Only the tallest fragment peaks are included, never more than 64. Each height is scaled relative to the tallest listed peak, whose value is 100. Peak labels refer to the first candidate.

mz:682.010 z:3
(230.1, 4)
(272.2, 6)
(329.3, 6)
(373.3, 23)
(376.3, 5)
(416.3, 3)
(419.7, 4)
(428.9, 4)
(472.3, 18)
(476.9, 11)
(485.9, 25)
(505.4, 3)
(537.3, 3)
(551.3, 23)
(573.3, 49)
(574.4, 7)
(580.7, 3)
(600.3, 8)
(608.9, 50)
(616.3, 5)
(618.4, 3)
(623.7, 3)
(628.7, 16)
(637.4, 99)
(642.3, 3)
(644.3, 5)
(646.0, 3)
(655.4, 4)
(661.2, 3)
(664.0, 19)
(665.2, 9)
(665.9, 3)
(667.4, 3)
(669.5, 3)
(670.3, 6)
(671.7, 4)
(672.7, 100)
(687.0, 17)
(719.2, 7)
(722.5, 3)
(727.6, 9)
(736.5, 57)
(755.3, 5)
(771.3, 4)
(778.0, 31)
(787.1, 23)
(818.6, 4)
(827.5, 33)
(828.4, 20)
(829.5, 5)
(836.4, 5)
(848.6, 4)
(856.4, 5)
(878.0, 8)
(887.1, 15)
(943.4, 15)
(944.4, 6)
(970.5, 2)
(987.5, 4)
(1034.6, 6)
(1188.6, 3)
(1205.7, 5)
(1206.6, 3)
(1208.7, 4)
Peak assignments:
m/z 272.2: y2
m/z 373.3: y3
m/z 428.9: b5++
m/z 472.3: y4
m/z 476.9: b6-H2O++
m/z 485.9: b6++
m/z 551.3: b7++
m/z 573.3: y5
m/z 574.4: y5 isotope
m/z 608.9: b8++
m/z 628.7: b9-NH3++ or b9-H2O++
m/z 637.4: b9++
m/z 642.3: b3
m/z 655.4: y6-NH3
m/z 672.7: y6
m/z 687.0: b10++
m/z 727.6: b11-H2O++
m/z 736.5: b11++
m/z 755.3: b4
m/z 778.0: b12-H2O++
m/z 787.1: b12++
m/z 827.5: b13-H2O++
m/z 836.4: b13++
m/z 856.4: b5
m/z 878.0: b14-H2O++
m/z 887.1: b14++
m/z 943.4: y9
m/z 944.4: y9 isotope
m/z 970.5: b6
m/z 1188.6: y11
Proposed sequence: (tmt)-HC(cam)DLTNMDGVVTVTPR
Match confidence: 99%
Next best: none found
Mods: a TMT 6/10/11-plex tag on the N-terminus and carbamidomethylation on C2 | Elemental formula: C82[13C]4H143N24[15N]O28S2 | From protein: Afadin (AFDN, P55196) | Protein's organism: Homo sapiens | Neutral mass: 2043.008 Da | Cleavage: one end was not made by the enzyme | Residues the ladder does not order: H1-D3, P15-R16

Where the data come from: Sample from Homo sapiens. Recorded for this sample: material: cells (streptavidin-enriched proximity-labeled proteins); genotype: doxycycline-inducible AT1R-APEX overexpression; extract: biotin-streptavidin enrichment; method: TMT multiplexed labeling, Orbitrap. Cleavage enzyme: trypsin. Ions fragmented via CID. Fragment m/z values are accurate only to about 0.5.